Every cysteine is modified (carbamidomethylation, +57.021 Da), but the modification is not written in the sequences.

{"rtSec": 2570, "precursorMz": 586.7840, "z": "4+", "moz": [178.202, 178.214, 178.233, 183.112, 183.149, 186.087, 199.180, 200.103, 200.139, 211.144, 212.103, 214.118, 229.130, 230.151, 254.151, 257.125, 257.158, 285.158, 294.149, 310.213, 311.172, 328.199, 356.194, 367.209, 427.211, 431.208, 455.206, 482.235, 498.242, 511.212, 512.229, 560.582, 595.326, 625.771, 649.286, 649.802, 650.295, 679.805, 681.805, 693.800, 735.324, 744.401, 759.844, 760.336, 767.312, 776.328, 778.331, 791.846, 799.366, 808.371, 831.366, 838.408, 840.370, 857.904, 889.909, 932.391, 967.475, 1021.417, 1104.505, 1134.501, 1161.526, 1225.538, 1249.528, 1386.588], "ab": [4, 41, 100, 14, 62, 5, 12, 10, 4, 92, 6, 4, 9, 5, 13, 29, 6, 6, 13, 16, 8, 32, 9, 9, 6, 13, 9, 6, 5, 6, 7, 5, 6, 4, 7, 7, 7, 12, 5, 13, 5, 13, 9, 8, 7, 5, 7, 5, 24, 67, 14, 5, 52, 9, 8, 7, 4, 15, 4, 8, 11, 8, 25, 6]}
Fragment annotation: 294.149 y(2) | 431.208 y(3) | 1225.538 y(10) | 681.805 y(11)++ | 791.846 y(13)++ | 840.370 y(14)++ | 560.582 y(14)+++ | 889.909 y(15)++ | 200.103 b(3) | 257.125 b(4) | 356.194 b(5) | 230.151 y(2)-CH4SO | 367.209 y(3)-CH4SO | 482.235 y(4)-CH4SO | 595.326 y(5)-CH4SO | 838.408 y(7)-CH4SO | 1104.505 y(9)-CH4SO | 1161.526 y(10)-CH4SO | 649.802 y(11)-CH4SO++ | 759.844 y(13)-CH4SO++ | 808.371 y(14)-CH4SO++ | 831.366 y(14)-H2O++ | 857.904 y(15)-CH4SO++ | 229.130 a(4) | 328.199 a(5)
Match: GAAGVPLVPGYHGHEQDIDHM[+15.9949]K - 90%
Mods: oxidation on M21 | Calculated monoisotopic mass: 2343.1066 Da | Backbone bonds with an ion: 10 of 21 | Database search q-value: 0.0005 | Precursor neutral mass: 2343.107 Da | Peptide ends: one end was not made by the enzyme | Order not fixed by the main ion series: G1-A3, P6-L7, G10-Y11, G13-D19, M21-K22

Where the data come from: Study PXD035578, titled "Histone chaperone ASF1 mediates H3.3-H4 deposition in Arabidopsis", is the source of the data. Origin (species): Arabidopsis thaliana. Conditions of this sample: strain: Col-0; method: IP-MS, 140 min gradient, Orbitrap. Proteins were proteolysed with trypsin. Frag. method: HCD.